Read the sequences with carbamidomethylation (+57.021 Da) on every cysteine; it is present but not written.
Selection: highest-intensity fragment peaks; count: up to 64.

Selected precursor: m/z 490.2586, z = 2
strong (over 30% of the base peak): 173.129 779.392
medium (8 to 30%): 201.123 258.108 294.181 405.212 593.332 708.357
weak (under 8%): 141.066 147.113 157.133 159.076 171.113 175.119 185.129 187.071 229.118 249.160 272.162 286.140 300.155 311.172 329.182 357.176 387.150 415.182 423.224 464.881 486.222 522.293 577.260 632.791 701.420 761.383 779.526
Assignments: y1 = 147.11, LA-CO internal = 157.13, AD-CO internal = 159.08, AV internal = 171.11, a2 = 173.13, LA internal = 185.13, AD internal = 187.07, b2 = 201.12, VE internal = 229.12, ADA internal = 258.11, b3 = 272.16, DAV internal = 286.14, y2 = 294.18, LAD internal = 300.16, ADAV internal = 357.18, y3-H2O = 405.21, DAVE internal = 415.18, y3 = 423.22, y4 = 522.29, y5 = 593.33, y6 = 708.36, y7-H2O = 761.38, y7 = 779.39
Hits:
1. SLADAVEFK: high
Modified residues: none; Monoisotopic mass: 978.5022 Da; Precursor mass error: +0.4 ppm; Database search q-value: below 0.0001; Organism: Bdellovibrio bacteriovorus; Measured neutral mass: 978.503 Da

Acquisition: Sample conditions: organism: Bdellovibrio bacteriovorus; material: cells; extract: whole cell extract; method: Q Exactive, HCD, 120 min gradient. Protein cleavage by trypsin. How were the ions fragmented? By HCD.